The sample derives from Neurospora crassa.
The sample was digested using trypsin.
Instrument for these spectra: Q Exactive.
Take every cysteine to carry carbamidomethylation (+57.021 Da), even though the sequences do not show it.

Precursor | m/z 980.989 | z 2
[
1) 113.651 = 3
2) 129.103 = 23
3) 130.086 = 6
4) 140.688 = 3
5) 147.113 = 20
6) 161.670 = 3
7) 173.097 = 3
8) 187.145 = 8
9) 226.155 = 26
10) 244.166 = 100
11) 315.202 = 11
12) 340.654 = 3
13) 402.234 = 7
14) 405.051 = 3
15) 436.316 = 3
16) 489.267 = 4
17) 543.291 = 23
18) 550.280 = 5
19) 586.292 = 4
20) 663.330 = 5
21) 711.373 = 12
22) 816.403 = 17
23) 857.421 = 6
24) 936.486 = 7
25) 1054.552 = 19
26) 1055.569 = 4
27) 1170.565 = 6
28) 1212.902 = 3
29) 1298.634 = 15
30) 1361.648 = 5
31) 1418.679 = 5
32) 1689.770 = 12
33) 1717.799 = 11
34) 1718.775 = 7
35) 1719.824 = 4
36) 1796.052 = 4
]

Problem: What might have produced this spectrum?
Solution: TLDGRPAPQYAQSSSSAPK (0.99)

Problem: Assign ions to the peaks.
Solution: 129.103 y1-H2O, 130.086 y1-NH3, 147.113 y1, 187.145 a2, 226.155 y2-H2O, 244.166 y2, 315.202 y3, 402.234 y4, 489.267 y5, 543.291 b5, 550.280 b10++, 663.330 y7, 711.373 b7, 816.403 y16++, 936.486 b9, 1298.634 b12, 1418.679 y14, 1717.799 b17

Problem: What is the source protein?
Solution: SEP-domain-containing protein (NCU01100, Q1K877), residues 73 to 91.

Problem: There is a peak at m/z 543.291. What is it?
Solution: The peak at m/z 543.291 is the ion b5, which here means the first 5 residues (TLDGR), charge 1+.